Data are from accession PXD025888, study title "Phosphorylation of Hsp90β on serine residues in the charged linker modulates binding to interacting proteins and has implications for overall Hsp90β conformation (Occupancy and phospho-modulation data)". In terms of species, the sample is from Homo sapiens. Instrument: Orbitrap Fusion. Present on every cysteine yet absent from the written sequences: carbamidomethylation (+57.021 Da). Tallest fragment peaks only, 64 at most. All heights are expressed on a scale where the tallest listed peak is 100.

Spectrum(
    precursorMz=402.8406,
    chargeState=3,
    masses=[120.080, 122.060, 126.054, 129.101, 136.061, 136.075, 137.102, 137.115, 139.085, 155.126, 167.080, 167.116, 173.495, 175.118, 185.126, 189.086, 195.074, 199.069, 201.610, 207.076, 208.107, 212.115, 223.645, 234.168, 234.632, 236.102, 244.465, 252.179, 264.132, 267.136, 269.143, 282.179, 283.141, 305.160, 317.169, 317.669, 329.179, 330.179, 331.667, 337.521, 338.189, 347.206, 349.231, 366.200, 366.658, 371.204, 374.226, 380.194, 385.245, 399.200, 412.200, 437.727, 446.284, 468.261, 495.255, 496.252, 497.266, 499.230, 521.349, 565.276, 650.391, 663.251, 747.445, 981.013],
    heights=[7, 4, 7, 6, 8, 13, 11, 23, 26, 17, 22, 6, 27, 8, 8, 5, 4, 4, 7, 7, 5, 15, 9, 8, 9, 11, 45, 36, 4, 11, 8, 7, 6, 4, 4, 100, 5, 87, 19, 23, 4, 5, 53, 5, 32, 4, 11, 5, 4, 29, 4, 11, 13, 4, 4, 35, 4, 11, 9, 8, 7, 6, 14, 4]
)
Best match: R(+10)YS(ph)PS(ph)PPPK(+8)
Confidence in the match: very strong, 99%
Modifications: a heavy SILAC label on R1, phosphorylation on S3, phosphorylation on S5 and a heavy SILAC label on K9
Molecular formula: C35[13C]12H75N7[15N]6O19P2
Error: -0.2 ppm
Matched intensity: 36%
Bonds covered: 5 of 8
Taxon: Homo sapiens
Measured neutral mass: 1205.500 Da
Order not fixed by the main ion series: R1-Y2, S3-S5
Peak identities: 136.075 imm. Y, 137.115 y1-H2O+, 155.126 y1+, 175.118 y3++, 223.645 y4++, 234.168 y2-H2O+, 252.179 y2+, 330.179 b2+, 349.231 y3+, 399.200 b3-H3PO4+, 446.284 y4+, 496.252 b4-H3PO4+, 663.251 b5-H3PO4+